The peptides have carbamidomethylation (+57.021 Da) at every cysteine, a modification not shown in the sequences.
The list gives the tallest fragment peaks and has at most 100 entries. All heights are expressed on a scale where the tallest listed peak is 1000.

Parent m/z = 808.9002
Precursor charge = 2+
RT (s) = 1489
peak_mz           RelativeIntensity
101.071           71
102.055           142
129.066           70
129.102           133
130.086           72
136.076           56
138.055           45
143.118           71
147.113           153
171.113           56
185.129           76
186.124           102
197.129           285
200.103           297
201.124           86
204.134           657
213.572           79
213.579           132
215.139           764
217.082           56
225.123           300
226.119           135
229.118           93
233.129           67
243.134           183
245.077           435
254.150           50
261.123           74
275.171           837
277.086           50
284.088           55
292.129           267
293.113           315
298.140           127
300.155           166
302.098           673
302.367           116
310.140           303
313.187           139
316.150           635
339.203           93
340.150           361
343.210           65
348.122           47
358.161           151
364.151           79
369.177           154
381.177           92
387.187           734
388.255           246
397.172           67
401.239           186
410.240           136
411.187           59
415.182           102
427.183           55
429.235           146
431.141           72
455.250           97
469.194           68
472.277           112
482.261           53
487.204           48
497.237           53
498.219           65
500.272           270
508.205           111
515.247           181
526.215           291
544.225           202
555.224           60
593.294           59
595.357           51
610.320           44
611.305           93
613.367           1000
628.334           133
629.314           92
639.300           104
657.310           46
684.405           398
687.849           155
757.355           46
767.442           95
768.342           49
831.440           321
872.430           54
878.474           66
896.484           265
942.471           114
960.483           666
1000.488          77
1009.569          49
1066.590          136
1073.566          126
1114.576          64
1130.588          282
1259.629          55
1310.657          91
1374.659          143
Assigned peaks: 147.113 (y1), 204.134 (y2), 275.171 (y3), 388.255 (y4), 613.367 (y6), 684.405 (y7), 831.440 (y8), 960.483 (y9), 1073.566 (y10), 1130.588 (y11), 1259.629 (y12), 1374.659 (y13), 243.134 (b2), 358.161 (b3), 487.204 (b4), 544.225 (b5), 657.310 (b6), 129.102 (y1-H2O), 130.086 (y1-NH3), 186.124 (y2-H2O), 767.442 (y8-CH4SO), 896.484 (y9-CH4SO), 942.471 (y9-H2O), 1009.569 (y10-CH4SO), 1066.590 (y11-CH4SO), 1310.657 (y13-CH4SO), 225.123 (b2-H2O), 340.150 (b3-H2O), 469.194 (b4-H2O), 526.215 (b5-H2O), 639.300 (b6-H2O), 768.342 (b7-H2O), 102.055 (a1), 215.139 (a2), 629.314 (a6), 129.066 (int. AG), 143.118 (int. GI-CO), 171.113 (int. GI), 185.129 (int. IA), 201.124 (int. ID-CO), 217.082 (int. DE-CO), 226.119 (int. PQ), 229.118 (int. ID), 245.077 (int. DE), 277.086 (int. EM(ox)), 284.088 (int. DEG-H2O), 300.155 (int. EGI), 302.098 (int. DEG), 313.187 (int. QIA), 339.203 (int. PQI), 348.122 (int. EM(ox)A), 410.240 (int. APQI), 415.182 (int. IDEG), 101.071 (imm. Q)
Sequence: EIDEGIEM(ox)APQIAGK [0.99]
Precursor mass error: +5.9 ppm | Cleavages seen: 12 of 14 | Stretches of unproven order: E1-I2, P10-Q11

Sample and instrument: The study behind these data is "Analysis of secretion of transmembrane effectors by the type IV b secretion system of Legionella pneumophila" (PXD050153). The biological source of the sample is Legionella pneumophila. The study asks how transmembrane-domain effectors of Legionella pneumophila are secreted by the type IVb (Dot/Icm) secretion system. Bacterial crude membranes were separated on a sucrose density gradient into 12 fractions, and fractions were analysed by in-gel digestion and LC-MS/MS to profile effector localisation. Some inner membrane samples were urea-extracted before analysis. Protease used: trypsin. The instrument was Q Exactive, and the fragmentation method was HCD.